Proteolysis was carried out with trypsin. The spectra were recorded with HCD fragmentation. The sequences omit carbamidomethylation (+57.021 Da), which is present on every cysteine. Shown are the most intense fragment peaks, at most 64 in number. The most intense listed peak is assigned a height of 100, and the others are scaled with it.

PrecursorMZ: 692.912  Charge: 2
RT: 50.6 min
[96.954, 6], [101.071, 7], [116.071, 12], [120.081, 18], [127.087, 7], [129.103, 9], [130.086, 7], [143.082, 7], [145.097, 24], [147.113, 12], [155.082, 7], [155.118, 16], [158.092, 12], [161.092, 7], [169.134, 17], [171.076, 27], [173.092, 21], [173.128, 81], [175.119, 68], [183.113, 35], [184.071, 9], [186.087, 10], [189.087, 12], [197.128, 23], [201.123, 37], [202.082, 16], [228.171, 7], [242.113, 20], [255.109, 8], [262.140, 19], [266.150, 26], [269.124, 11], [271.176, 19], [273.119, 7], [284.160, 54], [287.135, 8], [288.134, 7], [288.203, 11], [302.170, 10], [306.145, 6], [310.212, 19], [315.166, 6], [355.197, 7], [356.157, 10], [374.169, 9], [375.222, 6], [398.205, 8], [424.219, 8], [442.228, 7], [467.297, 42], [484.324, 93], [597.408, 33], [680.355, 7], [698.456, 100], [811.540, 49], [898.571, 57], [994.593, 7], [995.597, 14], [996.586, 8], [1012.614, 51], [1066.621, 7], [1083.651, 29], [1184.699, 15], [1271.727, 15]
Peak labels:
y1 175.12
y2 288.20
y4 484.32
y5 597.41
y6 698.46
y7 811.54
y8 898.57
y9 1012.61
y10 1083.65
y11 1184.70
y12 1271.73
b2 201.12
b3 302.17
y1-NH3 158.09
y2-NH3 271.18
y4-NH3 467.30
y10-NH3 1066.62
b2-H2O 183.11
b3-H2O 284.16
b4-H2O 355.20
a2 173.13
int. TA-CO 145.10
int. TA-H2O 155.08
int. ST-CO 161.09
int. PV-CO 169.13
int. ST-H2O 171.08
int. TA 173.09
int. NS-H2O 184.07
int. AN 186.09
int. ST 189.09
int. PV 197.13
int. NS 202.08
int. ANS-H2O 255.11
int. TAN-H2O 269.12
int. ANS 273.12
int. TAN 287.14
int. LPV 310.21
int. NSL 315.17
int. STAN 374.17
Assignment: ISTANSLTLPVLR
ID confidence: firm
Competing matches: none close
Matched intensity: 80% | Observed mass: 1383.809 Da | Order not shown by the fragments: P10-V11